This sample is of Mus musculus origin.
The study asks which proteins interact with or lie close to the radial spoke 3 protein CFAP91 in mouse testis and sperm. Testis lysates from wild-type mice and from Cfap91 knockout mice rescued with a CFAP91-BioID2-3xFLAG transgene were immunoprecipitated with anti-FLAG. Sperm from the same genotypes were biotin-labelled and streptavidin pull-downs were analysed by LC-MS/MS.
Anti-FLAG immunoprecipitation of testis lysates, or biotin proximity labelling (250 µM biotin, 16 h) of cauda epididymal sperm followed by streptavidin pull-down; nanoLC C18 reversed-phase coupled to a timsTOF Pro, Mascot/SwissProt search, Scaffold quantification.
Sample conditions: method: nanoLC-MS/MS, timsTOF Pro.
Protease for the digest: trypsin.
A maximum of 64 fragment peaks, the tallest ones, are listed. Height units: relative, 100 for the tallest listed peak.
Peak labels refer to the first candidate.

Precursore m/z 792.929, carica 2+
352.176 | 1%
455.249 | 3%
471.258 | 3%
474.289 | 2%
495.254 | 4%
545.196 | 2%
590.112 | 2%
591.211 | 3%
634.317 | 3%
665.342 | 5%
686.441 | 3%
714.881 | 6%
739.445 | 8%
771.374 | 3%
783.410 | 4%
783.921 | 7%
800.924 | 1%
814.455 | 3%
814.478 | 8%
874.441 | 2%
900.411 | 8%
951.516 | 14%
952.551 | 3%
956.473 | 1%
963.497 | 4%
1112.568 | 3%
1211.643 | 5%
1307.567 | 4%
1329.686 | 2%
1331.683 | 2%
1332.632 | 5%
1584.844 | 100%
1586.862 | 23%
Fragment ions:
ion	m/z
y7	814.478
y11	1329.686
y11(2+)	665.342
y12(2+) +V	714.881
b4	471.258
b5 +Y	634.317
b6 +H	771.374
b7 +E	900.411
b9 +LV	1112.568
b10 +V	1211.643
parent-H2O(2+)	783.921
parent	1584.844
Candidate peptides:
- (+57.02)-VVSQYHELVVQAR (confidence 85%)
Calculated mass: 1583.8420 Da
Matched intensity: 62%
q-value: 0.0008
Organism: Mus musculus